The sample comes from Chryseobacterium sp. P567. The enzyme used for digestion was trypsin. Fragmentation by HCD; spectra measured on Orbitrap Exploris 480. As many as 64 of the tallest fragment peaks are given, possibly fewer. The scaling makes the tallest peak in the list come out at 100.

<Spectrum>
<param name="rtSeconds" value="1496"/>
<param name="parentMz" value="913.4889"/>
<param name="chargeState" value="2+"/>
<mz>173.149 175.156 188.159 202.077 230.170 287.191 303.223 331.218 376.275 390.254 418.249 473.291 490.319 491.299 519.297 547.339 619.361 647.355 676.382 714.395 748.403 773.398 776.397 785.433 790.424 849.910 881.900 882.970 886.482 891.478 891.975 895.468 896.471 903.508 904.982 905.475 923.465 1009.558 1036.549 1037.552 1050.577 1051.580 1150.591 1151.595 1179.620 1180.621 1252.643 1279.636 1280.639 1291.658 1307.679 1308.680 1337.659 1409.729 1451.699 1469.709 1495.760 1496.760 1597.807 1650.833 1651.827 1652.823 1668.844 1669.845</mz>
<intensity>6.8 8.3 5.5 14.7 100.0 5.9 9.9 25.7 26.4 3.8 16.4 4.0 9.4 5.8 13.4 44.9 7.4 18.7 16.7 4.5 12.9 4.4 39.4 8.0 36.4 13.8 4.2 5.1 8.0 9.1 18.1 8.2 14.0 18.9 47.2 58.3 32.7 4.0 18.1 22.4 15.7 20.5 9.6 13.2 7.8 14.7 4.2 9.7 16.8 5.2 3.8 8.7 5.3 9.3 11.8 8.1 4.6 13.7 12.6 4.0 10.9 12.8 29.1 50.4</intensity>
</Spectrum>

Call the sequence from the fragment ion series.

The precursor ion at m/z 913.4889 carries charge 2+, so its neutral mass is 1824.963 Da.

y ions read from the C-terminal end; the starting point is water plus a proton (19.018):
y1 376.275: +357.257 = K(+229.16)
y2 490.319: +114.044 = N
y3 547.339: +57.020 = G
y4 676.382: +129.043 = E
y5 790.424: +114.042 = N
y6 903.508: +113.084 = L/I
y7 1050.577: +147.069 = F
y8 1179.620: +129.043 = E
y9 1307.679: +128.059 = Q
y11 1495.760: +188.081 = a gap (could be G + M, or S + T, in either order)
Final y -> MH+: 330.21 = T with the terminal +229.16

Here is the b series, read from the N-terminus and starting from a proton (1.007):
b1 331.218: +330.211 = T with the terminal +229.16
b2 418.249: +87.031 = S
b3 519.297: +101.048 = T
b4 647.355: +128.058 = Q
b5 776.397: +129.042 = E
b6 923.465: +147.068 = F
b7 1036.549: +113.084 = L/I
b8 1150.591: +114.042 = N
b9 1279.636: +129.045 = E
Whole peptide (MH+, less water) minus the last b ion: 528.32 = a gap, not read here

Match = [+229.1629]-TSTQEFINEGNK[+229.1629], mass (calc.) = 1824.962 Da. Caveat: nothing in these steps tells L from I.

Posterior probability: 99%
Fragment annotation: 230.17 is intact tag, 905.48 is precursor-NH3²⁺ isotope, 904.98 is precursor-NH3²⁺, 547.34 is y3, 776.40 is b5, 790.42 is y5, 923.47 is b6, 376.28 is y1, 331.22 is b1, 1037.55 is b7 isotope, 1051.58 is y7 isotope, 903.51 is y6, 647.36 is b4, 1036.55 is b7, 676.38 is y4, 418.25 is b2, 1050.58 is y7, 519.30 is b3, 1151.60 is b8 isotope, 748.40 is a5, 303.22 is a1, 1279.64 is b9, 1150.59 is b8, 490.32 is y2, 895.47 is a6, 886.48 is y6-NH3, 1179.62 is y8, 619.36 is a4, 491.30 is a3, 1495.76 is y11, 773.40 is y5-NH3, 473.29 is y2-NH3, 1307.68 is y9, 390.25 is a2